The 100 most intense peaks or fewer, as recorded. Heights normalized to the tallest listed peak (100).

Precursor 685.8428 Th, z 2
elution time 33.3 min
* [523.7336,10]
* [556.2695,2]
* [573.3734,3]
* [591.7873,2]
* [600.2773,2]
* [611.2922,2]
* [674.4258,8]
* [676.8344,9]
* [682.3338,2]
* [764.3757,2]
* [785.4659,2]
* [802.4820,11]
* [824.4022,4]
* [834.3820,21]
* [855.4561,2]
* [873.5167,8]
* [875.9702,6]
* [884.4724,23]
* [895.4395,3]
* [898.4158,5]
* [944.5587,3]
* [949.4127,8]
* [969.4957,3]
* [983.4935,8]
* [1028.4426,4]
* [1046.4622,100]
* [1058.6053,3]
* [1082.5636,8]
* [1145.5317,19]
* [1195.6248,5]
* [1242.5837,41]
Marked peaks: y4 = 600.2773 | y6 = 834.3820 | y7 = 949.4127 | y8 = 1046.4622 | y8(2+) = 523.7336 | y9 = 1145.5317 | y10 = 1242.5837 | y8-H2O = 1028.4426 | p-H2O(2+) = 676.8344
Peptide call: KPVPDFSFYDR - high
Formula: C65H91N15O18; Neutral mass: 1369.671 Da

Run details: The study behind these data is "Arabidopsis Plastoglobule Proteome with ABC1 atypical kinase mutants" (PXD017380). The specimen is from Arabidopsis thaliana. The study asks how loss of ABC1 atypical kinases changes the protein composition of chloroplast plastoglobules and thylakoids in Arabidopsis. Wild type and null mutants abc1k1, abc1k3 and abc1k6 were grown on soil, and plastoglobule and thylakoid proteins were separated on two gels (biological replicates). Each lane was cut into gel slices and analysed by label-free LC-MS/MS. Digestion was done with trypsin. The spectra were recorded on Q Exactive.